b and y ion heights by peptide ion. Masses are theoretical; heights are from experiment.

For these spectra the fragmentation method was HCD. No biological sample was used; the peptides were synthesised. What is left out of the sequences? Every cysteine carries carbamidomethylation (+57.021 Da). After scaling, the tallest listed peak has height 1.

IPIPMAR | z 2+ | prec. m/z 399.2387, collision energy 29
684.386 : 0.250 y6
587.333 : 0.160 y5
474.249 : 1.000 y4
377.197 : 0.020 y3
342.697 : 0.060 y6^2
237.628 : 0.120 y4^2
211.144 : 0.310 b2
175.119 : 0.050 y1

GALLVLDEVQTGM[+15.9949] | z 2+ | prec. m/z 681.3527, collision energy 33
1007.471 : 0.020 y9
910.524 : 0.020 b9
908.403 : 0.060 y8
811.456 : 0.050 b8
795.319 : 0.020 y7
682.413 : 0.020 b7
680.292 : 0.010 y6
567.386 : 0.070 b6
551.249 : 0.090 y5
454.302 : 0.320 b5
452.181 : 0.270 y4
355.234 : 0.590 b4
324.122 : 0.520 y3
242.150 : 1.000 b3
223.075 : 0.490 y2
166.053 : 0.640 y1
129.066 : 0.020 b2

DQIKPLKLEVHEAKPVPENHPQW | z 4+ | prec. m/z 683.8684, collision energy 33
1164.699 : 0.020 b10
1103.527 : 0.100 y9
1083.599 : 0.020 b19^2
1006.474 : 0.020 y8
913.530 : 0.060 b16^2
907.406 : 0.560 y7
823.504 : 0.030 b7
815.470 : 0.160 b14^2
810.353 : 0.030 y6
784.884 : 0.050 y13^2
768.422 : 0.080 b20^3
751.422 : 0.140 b13^2
750.067 : 0.040 y19^3
717.716 : 0.020 y18^3
715.904 : 0.080 b12^2
695.409 : 0.030 b6
681.310 : 0.060 y5
651.382 : 0.080 b11^2
609.356 : 0.140 b16^3
576.333 : 0.090 b15^3
567.267 : 0.020 y4
552.267 : 0.030 y9^2
543.982 : 0.030 b14^3
533.319 : 0.030 b9^2
501.284 : 0.020 b13^3
468.797 : 0.020 b8^2
454.206 : 0.230 y7^2
430.208 : 0.350 y3
357.177 : 0.170 b3
333.156 : 0.040 y2
244.093 : 1.000 b2
205.097 : 0.130 y1

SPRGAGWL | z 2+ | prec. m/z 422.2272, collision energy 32
756.415 : 0.020 y7
712.353 : 0.630 b7
659.362 : 0.030 y6
526.273 : 1.000 b6
469.252 : 0.130 b5
398.215 : 0.030 b4
356.680 : 0.060 b7^2
341.193 : 0.080 b3
318.181 : 0.030 y2
185.092 : 0.020 b2
132.102 : 0.730 y1

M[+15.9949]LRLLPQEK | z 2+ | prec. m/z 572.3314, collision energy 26
997.550 : 0.380 b8
868.507 : 0.390 b7
740.449 : 0.030 b6
727.435 : 0.040 y6
643.396 : 1.000 b5
614.351 : 0.040 y5
530.312 : 0.040 b4
501.267 : 0.630 y4
499.279 : 0.080 b8^2
434.757 : 0.080 b7^2
417.228 : 0.030 b3
404.214 : 0.030 y3
370.728 : 0.060 b6^2
322.202 : 0.030 b5^2
276.155 : 0.260 y2
261.127 : 0.010 b2
147.113 : 0.300 y1

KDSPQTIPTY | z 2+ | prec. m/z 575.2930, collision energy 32
968.505 : 0.130 b9
770.404 : 0.780 b7
657.320 : 0.180 b6
556.273 : 0.090 b5
380.182 : 1.000 y3
331.161 : 0.070 b3
283.129 : 0.370 y2
244.129 : 0.030 b2
182.081 : 0.230 y1

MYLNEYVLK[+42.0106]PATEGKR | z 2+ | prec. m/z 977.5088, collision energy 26
1546.822 : 0.050 y13
1432.779 : 0.050 y12
1303.737 : 0.190 y11
1196.602 : 0.050 b9
1140.674 : 0.260 y10
1041.605 : 0.420 y9
1026.496 : 0.050 b8
928.521 : 0.320 y8
913.412 : 0.080 b7
830.457 : 0.080 y14^2
814.344 : 0.050 b6
773.915 : 0.060 y13^2
758.416 : 1.000 y7
716.893 : 0.020 y12^2
661.363 : 0.020 y6
651.281 : 0.100 b5
590.326 : 0.030 y5
522.238 : 0.030 b4
489.278 : 0.020 y4
408.195 : 0.050 b3
360.235 : 0.060 y3
295.111 : 0.150 b2
175.119 : 0.050 y1

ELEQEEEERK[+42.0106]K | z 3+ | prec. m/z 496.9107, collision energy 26
989.490 : 0.030 y7
860.447 : 0.040 y6
731.405 : 0.040 y5
680.341 : 0.100 y10^2
629.278 : 0.010 b5
623.799 : 1.000 y9^2
602.362 : 0.040 y4
559.278 : 0.600 y8^2
495.249 : 0.670 y7^2
473.319 : 0.010 y3
430.727 : 0.270 y6^2
366.206 : 0.100 y5^2
317.218 : 0.010 y2
301.685 : 0.050 y4^2
243.134 : 0.050 b2
147.113 : 0.050 y1

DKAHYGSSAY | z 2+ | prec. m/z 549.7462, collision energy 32
917.411 : 0.370 b9
855.363 : 0.100 y8
846.374 : 0.230 b8
759.342 : 0.140 b7
672.310 : 0.060 b6
647.267 : 0.040 y6
615.289 : 0.140 b5
492.233 : 0.020 y9^2
459.209 : 0.160 b9^2
452.225 : 0.170 b4
423.691 : 0.100 b8^2
380.175 : 0.030 b7^2
340.150 : 0.020 y3
336.659 : 0.030 b6^2
315.166 : 0.020 b3
253.118 : 0.240 y2
244.129 : 0.030 b2
182.081 : 1.000 y1

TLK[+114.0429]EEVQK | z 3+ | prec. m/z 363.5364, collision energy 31
632.325 : 1.000 y5
503.282 : 0.620 y4
374.240 : 0.640 y3
275.171 : 0.630 y2
229.142 : 0.080 b3^2
215.139 : 0.560 b2
147.113 : 0.940 y1

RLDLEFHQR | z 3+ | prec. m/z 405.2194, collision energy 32
944.458 : 0.020 y7
774.414 : 0.110 b6
716.347 : 0.080 y5
627.346 : 0.600 b5
587.305 : 0.420 y4
529.275 : 0.020 y8^2
498.303 : 0.490 b4
440.236 : 0.660 y3
415.219 : 0.030 y6^2
385.219 : 1.000 b3
358.677 : 0.010 y5^2
303.178 : 0.480 y2
294.156 : 0.210 y4^2
270.192 : 0.060 b2
220.622 : 0.540 y3^2
175.119 : 0.240 y1

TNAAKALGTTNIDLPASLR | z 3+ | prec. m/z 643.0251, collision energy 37
1257.680 : 0.010 y12
1043.548 : 0.050 b11
998.563 : 0.050 y9
929.505 : 0.020 b10
884.520 : 0.080 y8
828.457 : 0.070 b9
771.436 : 0.580 y7
727.410 : 0.030 b8
670.388 : 0.080 b7
656.409 : 0.490 y6
557.304 : 0.090 b6
543.325 : 1.000 y5
486.267 : 0.030 b5
446.272 : 0.130 y4
375.235 : 0.060 y3
358.172 : 0.070 b4
288.203 : 0.020 y2
287.135 : 0.180 b3
272.166 : 0.160 y5^2
216.098 : 0.340 b2
175.119 : 0.150 y1